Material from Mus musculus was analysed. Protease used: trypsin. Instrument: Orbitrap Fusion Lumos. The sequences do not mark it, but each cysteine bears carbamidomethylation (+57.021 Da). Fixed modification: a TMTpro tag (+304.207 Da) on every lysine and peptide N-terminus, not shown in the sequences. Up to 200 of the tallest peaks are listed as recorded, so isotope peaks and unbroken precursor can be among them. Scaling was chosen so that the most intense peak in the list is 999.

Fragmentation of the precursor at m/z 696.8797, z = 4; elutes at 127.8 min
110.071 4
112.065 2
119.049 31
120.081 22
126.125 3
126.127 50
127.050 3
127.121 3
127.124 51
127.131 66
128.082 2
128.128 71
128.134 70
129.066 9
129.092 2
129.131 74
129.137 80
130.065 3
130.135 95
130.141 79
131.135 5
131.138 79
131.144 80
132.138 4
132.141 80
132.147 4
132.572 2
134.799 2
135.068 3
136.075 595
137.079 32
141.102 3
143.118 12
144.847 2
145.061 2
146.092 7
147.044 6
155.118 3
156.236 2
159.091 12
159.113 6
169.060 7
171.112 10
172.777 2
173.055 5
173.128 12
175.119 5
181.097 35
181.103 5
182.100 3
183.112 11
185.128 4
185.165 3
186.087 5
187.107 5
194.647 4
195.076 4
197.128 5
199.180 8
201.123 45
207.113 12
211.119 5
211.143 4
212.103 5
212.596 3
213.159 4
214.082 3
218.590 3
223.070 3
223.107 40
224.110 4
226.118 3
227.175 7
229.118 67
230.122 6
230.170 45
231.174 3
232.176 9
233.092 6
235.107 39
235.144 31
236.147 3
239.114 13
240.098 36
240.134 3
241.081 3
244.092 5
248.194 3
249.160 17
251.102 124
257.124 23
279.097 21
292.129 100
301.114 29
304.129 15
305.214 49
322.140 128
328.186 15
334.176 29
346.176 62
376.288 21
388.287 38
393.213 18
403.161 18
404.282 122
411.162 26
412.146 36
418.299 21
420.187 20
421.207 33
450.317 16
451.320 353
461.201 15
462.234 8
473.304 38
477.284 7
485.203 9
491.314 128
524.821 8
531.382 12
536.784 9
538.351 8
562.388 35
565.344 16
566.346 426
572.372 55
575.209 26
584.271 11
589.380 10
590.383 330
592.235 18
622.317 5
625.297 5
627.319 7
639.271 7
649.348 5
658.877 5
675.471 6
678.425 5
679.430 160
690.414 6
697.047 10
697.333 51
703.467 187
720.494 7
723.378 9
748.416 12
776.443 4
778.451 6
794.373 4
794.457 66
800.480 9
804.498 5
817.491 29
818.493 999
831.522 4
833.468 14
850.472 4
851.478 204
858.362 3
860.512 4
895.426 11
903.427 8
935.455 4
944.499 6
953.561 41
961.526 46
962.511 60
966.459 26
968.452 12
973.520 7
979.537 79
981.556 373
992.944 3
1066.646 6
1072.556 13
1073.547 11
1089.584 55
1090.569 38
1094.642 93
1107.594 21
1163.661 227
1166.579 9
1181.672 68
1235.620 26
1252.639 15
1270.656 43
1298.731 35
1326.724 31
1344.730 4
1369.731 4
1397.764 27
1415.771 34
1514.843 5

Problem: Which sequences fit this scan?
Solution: VSVLDYLSYAVYQQGDLDK [99%]

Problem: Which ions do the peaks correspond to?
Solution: 126.125 (tag reporter); 126.127 (tag reporter); 127.121 (tag reporter); 127.124 (tag reporter); 127.131 (tag reporter); 128.128 (tag reporter); 128.134 (tag reporter); 129.131 (tag reporter); 129.137 (tag reporter); 130.135 (tag reporter); 130.141 (tag reporter); 131.135 (tag reporter); 131.138 (tag reporter); 131.144 (tag reporter); 132.138 (tag reporter); 132.141 (tag reporter); 132.147 (tag reporter); 136.075 (imm Y); 137.079 (imm Y iso1); 143.118 (int AV-CO); 145.061 (int GD-CO); 159.113 (int SV-CO); 171.112 (int AV); 173.055 (int GD); 173.128 (int LS-CO); 183.112 (int LS-H2O); 185.165 (int VL-CO); 186.087 (int QG); 187.107 (int SV); 201.123 (int LS); 207.113 (int YA-CO); 213.159 (int VL); 223.107 (int SY-CO); 224.110 (int SY-CO iso1); 229.118 (int LD); 230.122 (int LD iso1); 233.092 (int SY-H2O); 235.107 (int YA); 251.102 (int SY); 257.124 (int QQ); 279.097 (int DY); 292.129 (int YQ); 301.114 (int QGD); 304.129 (int SYA-H2O); 305.214 (whole tag); 322.140 (int SYA); 328.186 (int VLD); 334.176 (int YAV); 376.288 (a1); 404.282 (b1); 420.187 (int YQQ); 421.207 (int SYAV); 451.320 (y1); 462.234 (int AVYQ); 473.304 (b2-H2O); 491.314 (b2); 562.388 (a3); 566.346 (y2); 572.372 (b3-H2O); 590.383 (b3); 627.319 (y8-NH3²⁺); 675.471 (a4); 679.430 (y3); 703.467 (b4); 776.443 (y4-H2O); 794.457 (y4); 800.480 (b5-H2O); 818.493 (b5); 833.468 (y5-H2O); 851.478 (y5); 953.561 (a6); 961.526 (y6-H2O); 962.511 (y6-NH3); 979.537 (y6); 981.556 (b6); 1066.646 (a7); 1089.584 (y7-H2O); 1090.569 (y7-NH3); 1094.642 (b7); 1107.594 (y7); 1163.661 (b8-H2O); 1181.672 (b8); 1252.639 (y8-H2O); 1270.656 (y8); 1326.724 (b9-H2O); 1344.730 (b9); 1369.731 (y9); 1397.764 (b10-H2O); 1415.771 (b10); 1514.843 (b11)

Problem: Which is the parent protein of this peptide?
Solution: Prolyl 4-hydroxylase subunit alpha-1 (P4ha1, Q60715), residues 205 to 223.

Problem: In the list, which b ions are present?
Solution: b1, b2, b3, b4, b5, b6, b7, b8, b9, b10 and b11.

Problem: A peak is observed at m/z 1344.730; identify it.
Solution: The signal at m/z 1344.730 is annotated b9: the first 9 residues (VSVLDYLSY), charge 1+.

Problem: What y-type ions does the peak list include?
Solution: y1, y2, y3, y4, y5, y6, y7, y8 and y9.